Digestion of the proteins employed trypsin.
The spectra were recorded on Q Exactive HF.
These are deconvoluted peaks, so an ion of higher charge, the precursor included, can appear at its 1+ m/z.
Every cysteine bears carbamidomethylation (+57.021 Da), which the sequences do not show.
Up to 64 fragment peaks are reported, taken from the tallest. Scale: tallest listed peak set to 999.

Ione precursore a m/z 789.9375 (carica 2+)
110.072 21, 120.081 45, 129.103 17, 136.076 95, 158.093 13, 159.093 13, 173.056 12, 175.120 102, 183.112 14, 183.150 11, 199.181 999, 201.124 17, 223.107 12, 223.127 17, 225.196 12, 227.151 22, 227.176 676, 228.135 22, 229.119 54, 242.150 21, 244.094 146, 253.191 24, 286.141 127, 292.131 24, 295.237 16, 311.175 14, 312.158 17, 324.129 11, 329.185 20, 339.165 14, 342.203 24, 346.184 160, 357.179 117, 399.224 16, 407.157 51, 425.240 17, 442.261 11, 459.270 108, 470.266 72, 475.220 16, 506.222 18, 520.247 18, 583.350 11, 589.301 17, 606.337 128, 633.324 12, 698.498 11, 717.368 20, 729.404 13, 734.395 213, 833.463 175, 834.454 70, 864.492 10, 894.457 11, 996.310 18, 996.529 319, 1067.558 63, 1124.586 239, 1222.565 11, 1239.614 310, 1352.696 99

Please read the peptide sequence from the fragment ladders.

Precursor (2+) at m/z 789.9375: neutral mass 1577.860 Da.

Starting from water plus a proton (19.018), the y series reads from the C-terminus:
y1 175.120: +156.102 = R
y3 346.184: +171.064 = a gap that may be G + N (this step gives no order)
y4 459.270: +113.086 = L/I
y5 606.337: +147.067 = F
y6 734.395: +128.058 = Q
y7 833.463: +99.068 = V
y8 996.529: +163.066 = Y
y9 1067.558: +71.029 = A
y10 1124.586: +57.028 = G
y11 1239.614: +115.028 = D
y12 1352.696: +113.082 = L/I
Delta (MH+ - last y): 226.17 = a gap consistent with L/I + L/I

b-ion series, N-terminus onward, starting at 1.007 (a proton):
b2 227.176: +226.169 = a gap consistent with L/I + L/I
b? 583.350: +356.174 = unidentified residues

What the steps support is [226.169]LDGAYVQFL[171.064]R; they leave the rest open. Read L as L or I.

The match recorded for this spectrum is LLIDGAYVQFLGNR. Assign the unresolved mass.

Gap 226.169 -> LL (226.168)
Gap 171.064 -> GN (171.064)
Total: 1577.857 Da calculated, 1577.860 Da from the precursor.

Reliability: firm, 99%
Fragment assignments:
- imm(F), 120.081
- imm(Y), 136.076
- y1-NH3, 158.093
- int. DG, 173.056
- y1, 175.120
- a2, 199.181
- int. ID-CO, 201.124
- b2, 227.176
- int. VQ, 228.135
- int. ID, 229.119
- int. DGA, 244.094
- int. IDG, 286.141
- int. GAY, 292.131
- int. LID, 342.203
- y3, 346.184
- int. IDGA, 357.179
- int. LIDG, 399.224
- int. DGAY, 407.157
- y4, 459.270
- b6, 583.350
- y5, 606.337
- y6-NH3, 717.368
- y6, 734.395
- y7, 833.463
- y8, 996.529
- y9, 1067.558
- y10, 1124.586
- y11, 1239.614
- y12, 1352.696